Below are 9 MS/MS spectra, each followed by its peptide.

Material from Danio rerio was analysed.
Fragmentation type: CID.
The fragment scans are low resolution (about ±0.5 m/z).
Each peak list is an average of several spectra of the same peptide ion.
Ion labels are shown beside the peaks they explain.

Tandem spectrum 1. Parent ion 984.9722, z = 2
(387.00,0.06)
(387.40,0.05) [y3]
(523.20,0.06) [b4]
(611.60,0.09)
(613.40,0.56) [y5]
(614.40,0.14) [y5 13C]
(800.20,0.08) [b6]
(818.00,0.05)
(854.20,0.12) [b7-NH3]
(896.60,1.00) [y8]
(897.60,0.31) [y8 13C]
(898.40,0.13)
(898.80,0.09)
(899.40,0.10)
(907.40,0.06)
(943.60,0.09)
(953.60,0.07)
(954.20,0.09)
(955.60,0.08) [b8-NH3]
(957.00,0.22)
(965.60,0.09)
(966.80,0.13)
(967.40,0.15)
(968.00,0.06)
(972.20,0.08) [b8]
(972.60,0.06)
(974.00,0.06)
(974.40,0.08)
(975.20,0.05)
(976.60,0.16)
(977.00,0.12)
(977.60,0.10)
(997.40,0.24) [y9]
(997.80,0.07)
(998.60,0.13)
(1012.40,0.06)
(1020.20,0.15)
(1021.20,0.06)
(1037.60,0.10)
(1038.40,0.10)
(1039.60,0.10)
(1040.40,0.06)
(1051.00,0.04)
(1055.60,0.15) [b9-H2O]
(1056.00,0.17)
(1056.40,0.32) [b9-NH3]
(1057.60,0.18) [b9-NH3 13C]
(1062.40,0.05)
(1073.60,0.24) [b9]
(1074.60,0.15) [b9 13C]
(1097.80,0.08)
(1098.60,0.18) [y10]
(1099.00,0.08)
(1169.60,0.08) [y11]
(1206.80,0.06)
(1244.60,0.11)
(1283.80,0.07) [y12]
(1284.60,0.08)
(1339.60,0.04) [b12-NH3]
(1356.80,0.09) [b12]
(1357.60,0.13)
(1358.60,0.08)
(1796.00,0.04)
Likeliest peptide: IYMDYNATTPADPEVIR (high, 99%)

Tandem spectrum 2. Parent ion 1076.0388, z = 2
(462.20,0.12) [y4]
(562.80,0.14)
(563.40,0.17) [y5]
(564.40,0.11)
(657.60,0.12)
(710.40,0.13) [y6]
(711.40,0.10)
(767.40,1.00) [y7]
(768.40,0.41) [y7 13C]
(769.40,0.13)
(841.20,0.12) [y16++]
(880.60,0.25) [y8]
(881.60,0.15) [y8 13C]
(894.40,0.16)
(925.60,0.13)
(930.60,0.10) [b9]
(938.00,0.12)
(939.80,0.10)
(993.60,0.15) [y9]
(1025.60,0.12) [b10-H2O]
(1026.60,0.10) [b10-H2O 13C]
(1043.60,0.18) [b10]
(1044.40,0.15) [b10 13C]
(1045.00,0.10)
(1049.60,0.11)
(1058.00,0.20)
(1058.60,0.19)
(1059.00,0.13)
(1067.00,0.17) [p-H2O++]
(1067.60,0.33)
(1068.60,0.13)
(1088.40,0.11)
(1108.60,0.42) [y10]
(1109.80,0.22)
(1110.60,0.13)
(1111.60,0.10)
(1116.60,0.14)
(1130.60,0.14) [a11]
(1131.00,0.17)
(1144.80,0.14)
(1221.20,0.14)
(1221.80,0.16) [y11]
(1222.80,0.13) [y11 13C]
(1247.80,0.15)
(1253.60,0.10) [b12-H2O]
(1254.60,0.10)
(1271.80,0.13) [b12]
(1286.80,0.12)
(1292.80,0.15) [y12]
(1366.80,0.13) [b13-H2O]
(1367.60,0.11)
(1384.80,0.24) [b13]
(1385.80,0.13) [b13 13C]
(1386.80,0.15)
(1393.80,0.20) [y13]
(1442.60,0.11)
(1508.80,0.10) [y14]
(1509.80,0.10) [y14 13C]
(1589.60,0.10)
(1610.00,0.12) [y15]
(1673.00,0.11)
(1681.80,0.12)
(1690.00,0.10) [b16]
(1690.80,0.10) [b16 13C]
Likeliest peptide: EELVATDTAIDILGFTGEEK (high, 99%)

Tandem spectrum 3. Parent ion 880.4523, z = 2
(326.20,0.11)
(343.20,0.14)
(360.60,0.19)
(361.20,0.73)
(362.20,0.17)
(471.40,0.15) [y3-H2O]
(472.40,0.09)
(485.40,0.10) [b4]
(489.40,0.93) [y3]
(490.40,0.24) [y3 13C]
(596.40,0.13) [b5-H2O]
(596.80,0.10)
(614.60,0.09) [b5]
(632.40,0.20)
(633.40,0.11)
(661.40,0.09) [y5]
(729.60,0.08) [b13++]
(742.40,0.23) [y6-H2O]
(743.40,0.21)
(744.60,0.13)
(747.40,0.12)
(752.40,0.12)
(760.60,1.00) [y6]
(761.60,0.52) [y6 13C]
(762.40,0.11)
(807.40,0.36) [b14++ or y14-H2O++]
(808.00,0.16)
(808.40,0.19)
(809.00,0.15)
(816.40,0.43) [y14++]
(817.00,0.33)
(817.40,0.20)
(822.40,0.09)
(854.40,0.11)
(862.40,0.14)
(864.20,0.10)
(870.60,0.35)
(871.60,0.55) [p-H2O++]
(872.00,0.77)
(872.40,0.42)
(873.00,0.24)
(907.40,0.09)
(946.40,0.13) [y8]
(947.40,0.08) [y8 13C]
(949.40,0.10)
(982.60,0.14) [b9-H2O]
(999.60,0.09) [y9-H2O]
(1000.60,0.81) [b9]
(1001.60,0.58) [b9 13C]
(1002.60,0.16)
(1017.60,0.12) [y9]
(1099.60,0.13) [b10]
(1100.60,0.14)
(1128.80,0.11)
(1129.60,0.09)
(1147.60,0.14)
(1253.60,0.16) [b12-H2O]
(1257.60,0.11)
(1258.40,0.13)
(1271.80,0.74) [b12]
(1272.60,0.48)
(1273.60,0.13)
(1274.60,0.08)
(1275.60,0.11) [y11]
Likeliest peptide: KEVKEEAADVGDWRK (high, 99%)

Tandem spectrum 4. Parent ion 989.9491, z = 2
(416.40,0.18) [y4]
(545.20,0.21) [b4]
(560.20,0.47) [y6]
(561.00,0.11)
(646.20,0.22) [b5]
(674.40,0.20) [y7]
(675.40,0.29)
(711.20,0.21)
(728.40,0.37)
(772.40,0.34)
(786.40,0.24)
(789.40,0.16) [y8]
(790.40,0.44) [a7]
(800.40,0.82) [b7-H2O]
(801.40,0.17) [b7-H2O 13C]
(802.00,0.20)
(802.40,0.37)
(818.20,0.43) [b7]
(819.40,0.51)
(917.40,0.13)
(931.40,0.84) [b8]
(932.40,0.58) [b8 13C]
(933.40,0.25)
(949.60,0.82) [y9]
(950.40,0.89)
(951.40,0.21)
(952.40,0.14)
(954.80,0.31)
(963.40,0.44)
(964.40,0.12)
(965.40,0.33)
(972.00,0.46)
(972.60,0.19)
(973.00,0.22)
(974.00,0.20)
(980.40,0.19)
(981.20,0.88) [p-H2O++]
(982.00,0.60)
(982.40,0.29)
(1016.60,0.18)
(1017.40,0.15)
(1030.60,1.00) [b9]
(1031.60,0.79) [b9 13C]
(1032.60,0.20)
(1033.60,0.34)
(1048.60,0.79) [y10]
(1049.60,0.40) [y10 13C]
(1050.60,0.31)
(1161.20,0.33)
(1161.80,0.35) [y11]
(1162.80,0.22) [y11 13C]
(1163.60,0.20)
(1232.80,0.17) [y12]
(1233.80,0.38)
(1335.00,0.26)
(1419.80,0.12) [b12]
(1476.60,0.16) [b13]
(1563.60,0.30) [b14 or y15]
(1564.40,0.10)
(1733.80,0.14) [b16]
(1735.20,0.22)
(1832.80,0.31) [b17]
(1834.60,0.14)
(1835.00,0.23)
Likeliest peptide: (+42.01)-DEEETTALVC(+57.02)DNGSGLVK (high, 99%)

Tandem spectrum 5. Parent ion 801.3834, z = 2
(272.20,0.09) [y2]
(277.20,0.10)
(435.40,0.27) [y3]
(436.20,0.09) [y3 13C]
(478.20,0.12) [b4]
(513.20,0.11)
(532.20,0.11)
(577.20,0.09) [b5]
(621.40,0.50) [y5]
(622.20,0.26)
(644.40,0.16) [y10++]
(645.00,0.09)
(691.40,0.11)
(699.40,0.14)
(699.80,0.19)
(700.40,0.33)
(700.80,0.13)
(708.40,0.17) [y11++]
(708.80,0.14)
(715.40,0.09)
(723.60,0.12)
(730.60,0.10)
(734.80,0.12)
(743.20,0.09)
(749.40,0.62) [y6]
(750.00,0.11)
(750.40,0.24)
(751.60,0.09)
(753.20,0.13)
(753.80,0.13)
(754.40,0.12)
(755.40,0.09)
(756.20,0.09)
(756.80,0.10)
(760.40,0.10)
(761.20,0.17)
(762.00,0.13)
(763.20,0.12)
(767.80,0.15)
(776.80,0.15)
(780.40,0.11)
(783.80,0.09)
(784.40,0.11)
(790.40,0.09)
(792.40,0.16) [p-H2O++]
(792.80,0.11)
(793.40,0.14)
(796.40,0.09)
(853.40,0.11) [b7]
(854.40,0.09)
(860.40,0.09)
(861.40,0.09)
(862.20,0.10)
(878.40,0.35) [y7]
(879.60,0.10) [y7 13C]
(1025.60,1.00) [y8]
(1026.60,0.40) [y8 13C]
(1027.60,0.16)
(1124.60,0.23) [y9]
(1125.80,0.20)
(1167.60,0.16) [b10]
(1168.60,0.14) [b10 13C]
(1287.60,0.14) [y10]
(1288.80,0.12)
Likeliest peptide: GEQYVFEKGEYPR (high, 99%)

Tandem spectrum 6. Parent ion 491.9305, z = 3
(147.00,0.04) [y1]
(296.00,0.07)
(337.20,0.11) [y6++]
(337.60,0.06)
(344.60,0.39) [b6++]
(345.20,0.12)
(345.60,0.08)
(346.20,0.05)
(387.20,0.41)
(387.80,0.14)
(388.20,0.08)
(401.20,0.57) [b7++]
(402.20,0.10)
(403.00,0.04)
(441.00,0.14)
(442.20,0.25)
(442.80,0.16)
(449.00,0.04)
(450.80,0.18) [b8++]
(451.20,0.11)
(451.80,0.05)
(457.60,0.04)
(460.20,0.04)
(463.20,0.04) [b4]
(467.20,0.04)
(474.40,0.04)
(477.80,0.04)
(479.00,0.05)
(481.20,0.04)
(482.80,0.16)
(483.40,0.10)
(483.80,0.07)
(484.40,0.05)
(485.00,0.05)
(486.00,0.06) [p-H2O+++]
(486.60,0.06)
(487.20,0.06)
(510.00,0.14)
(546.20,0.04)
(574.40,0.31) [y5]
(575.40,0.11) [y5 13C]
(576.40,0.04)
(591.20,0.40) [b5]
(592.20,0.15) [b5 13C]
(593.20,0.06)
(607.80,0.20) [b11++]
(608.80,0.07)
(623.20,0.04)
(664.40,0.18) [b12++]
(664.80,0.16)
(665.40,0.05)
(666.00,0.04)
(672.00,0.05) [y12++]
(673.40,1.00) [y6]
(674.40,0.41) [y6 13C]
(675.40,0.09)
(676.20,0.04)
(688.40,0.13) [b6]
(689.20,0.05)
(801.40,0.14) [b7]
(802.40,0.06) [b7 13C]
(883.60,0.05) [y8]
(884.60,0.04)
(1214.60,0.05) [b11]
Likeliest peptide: MPAYQPLVDQAIK (high, 99%)

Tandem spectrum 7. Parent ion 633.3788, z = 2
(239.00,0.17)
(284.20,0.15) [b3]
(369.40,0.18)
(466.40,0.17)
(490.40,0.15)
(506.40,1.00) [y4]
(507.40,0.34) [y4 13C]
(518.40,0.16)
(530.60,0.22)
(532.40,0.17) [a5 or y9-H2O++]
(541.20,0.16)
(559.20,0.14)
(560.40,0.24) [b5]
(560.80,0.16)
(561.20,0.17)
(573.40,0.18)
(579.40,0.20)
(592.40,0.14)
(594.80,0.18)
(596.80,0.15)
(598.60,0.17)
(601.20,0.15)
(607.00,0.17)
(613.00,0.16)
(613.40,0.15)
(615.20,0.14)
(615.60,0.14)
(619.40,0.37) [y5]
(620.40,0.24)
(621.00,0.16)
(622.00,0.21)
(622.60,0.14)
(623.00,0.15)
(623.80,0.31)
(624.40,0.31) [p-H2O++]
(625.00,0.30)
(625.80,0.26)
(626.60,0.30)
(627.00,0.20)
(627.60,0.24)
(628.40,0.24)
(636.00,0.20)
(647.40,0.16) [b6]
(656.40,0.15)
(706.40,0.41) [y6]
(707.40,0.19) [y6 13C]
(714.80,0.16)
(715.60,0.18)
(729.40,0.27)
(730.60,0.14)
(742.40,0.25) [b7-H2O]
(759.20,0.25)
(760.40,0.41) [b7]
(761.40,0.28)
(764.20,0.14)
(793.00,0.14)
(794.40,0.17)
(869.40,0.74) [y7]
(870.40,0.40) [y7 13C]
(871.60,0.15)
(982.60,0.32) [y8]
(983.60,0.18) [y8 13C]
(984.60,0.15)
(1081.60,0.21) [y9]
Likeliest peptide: IAVIYSLPVYK (high, 99%)

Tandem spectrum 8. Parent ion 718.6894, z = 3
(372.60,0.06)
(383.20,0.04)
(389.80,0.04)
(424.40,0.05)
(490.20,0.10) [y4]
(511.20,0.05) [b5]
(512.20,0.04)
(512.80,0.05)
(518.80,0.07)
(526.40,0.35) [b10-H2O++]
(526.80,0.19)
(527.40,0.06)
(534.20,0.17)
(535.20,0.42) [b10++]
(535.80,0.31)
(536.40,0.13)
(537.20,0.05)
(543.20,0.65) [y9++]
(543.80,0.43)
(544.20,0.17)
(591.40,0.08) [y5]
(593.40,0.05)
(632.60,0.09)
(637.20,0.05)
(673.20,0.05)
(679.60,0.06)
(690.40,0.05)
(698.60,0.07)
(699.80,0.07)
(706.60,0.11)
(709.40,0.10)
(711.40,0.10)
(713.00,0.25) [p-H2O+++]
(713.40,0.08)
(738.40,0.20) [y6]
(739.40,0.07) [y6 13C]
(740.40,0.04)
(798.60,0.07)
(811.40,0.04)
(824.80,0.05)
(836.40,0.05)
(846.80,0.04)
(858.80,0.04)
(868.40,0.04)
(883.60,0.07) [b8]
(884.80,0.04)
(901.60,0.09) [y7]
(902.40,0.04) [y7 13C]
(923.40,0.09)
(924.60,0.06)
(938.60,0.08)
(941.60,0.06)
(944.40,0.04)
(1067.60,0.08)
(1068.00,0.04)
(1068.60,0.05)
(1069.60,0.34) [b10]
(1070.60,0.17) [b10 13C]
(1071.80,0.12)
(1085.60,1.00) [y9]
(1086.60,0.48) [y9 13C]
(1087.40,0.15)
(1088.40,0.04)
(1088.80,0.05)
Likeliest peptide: KPVADC(+57.02)VISVPSYFTDAER (fairly high, 90%)

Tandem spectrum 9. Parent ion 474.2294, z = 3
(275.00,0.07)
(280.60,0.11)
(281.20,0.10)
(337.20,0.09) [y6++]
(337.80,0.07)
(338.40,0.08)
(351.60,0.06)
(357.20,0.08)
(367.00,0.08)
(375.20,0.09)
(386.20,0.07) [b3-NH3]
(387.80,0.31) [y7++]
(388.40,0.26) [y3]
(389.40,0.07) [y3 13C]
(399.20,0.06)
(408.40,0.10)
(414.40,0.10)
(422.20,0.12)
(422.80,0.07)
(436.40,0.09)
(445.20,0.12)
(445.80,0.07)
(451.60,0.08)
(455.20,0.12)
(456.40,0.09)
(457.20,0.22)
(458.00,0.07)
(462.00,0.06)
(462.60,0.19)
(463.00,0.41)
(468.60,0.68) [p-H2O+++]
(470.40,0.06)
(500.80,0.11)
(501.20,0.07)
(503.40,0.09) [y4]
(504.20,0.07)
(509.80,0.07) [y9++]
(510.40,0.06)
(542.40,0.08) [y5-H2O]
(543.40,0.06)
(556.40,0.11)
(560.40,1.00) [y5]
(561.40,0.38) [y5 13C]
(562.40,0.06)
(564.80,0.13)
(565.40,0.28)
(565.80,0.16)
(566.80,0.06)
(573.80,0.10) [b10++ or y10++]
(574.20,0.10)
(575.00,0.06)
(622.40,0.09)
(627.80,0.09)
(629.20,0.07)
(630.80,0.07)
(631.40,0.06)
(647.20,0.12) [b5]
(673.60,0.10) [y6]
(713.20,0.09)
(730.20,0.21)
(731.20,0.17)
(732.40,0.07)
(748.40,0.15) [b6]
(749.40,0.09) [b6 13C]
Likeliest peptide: C(+57.02)NQEDTIGDLKK (high, 99%)